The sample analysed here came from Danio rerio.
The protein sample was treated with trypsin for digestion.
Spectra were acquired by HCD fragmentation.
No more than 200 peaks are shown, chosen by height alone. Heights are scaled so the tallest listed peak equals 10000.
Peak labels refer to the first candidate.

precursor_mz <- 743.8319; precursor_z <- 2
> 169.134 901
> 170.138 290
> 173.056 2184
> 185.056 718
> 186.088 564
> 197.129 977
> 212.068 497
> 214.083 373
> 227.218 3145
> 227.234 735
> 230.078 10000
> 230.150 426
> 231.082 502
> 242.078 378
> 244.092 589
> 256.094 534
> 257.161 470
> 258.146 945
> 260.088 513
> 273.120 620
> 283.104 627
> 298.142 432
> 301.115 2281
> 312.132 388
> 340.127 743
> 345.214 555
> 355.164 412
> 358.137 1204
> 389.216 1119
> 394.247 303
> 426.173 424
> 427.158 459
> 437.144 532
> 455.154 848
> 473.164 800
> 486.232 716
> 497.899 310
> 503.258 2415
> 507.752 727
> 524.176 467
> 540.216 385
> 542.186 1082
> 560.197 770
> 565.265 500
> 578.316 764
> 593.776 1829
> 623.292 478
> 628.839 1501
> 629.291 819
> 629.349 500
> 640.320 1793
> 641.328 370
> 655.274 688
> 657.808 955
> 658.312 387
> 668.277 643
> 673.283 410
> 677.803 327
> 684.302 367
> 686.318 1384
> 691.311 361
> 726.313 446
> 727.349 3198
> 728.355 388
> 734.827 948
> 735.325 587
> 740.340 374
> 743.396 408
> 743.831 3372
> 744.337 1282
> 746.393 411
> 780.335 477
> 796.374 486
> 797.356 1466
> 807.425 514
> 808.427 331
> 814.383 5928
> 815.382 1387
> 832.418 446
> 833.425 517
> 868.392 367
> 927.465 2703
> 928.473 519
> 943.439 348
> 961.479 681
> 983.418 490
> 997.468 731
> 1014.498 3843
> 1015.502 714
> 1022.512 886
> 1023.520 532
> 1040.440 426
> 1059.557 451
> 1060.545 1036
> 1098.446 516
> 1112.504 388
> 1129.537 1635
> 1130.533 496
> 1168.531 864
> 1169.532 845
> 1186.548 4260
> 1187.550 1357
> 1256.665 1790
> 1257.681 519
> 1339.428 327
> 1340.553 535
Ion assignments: 389.216 -> y3+ +NQK; 503.258 -> y4+ +N; 640.320 -> y5+ +H; 727.349 -> y6+ +S; 814.383 -> y7+ +S; 927.465 -> y8+ +L; 1014.498 -> y9+ +S; 507.752 -> y9++; 1129.537 -> y10+ +D; 565.265 -> y10++; 1186.548 -> y11+ +G; 593.776 -> y11++; 629.291 -> y12++ +A; 657.808 -> y13++ +G; 686.318 -> y14++ +G; 173.056 -> b2+ +DG; 230.078 -> b3+ +G; 301.115 -> b4+ +A; 358.137 -> b5+ +G; 473.164 -> b6+ +D; 560.197 -> b7+ +S; 673.283 -> b8+ +L; 1098.446 -> b12+; 1340.553 -> b14+ +NQ; 257.161 -> y2-H2O+; 258.146 -> y2-NH3+; 486.232 -> y4-NH3+; 623.292 -> y5-NH3+; 796.374 -> y7-H2O+; 797.356 -> y7-NH3+; 997.468 -> y9-NH3+; 1112.504 -> y10-NH3+; 1168.531 -> y11-H2O+; 677.803 -> y14-NH3++; 212.068 -> b3-H2O+; 283.104 -> b4-H2O+; 340.127 -> b5-H2O+; 455.154 -> b6-H2O+; 542.186 -> b7-H2O+; 655.274 -> b8-H2O+; 273.120 -> a4+; 734.827 -> prec-H2O++; 743.831 -> prec++; 186.088 -> int(GGA); 242.078 -> int(GDS-H2O); 244.092 -> int(AGD); 260.088 -> int(GDS); 312.132 -> int(SSH); 426.173 -> int(SSHN); 231.082 -> b3+ isotope; 641.328 -> y5+ isotope; 658.312 -> y13++ isotope; 728.355 -> y6+ isotope; 735.325 -> prec-H2O++ isotope; 744.337 -> prec++ isotope; 815.382 -> y7+ isotope; 928.473 -> y8+ isotope; 1015.502 -> y9+ isotope; 1130.533 -> y10+ isotope; 1169.532 -> y11-H2O+ isotope; 1187.550 -> y11+ isotope
Sequence: DGGAGDSLSSHNNQK
Confidence in the match: confident, 99%
Chemical formula: C57H91N21O26
Calculated monoisotopic mass: 1485.6444 Da
Precursor mass error: +3.3 ppm
Share of listed intensity explained: 74%
Bonds covered: 13 of 14
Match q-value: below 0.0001
Protein match: Microfibril-associated glycoprotein 4-like (LOC100334800, A0A2R8PYX8)
Location: 158-172
Residues whose order the peaks leave open: N13-Q14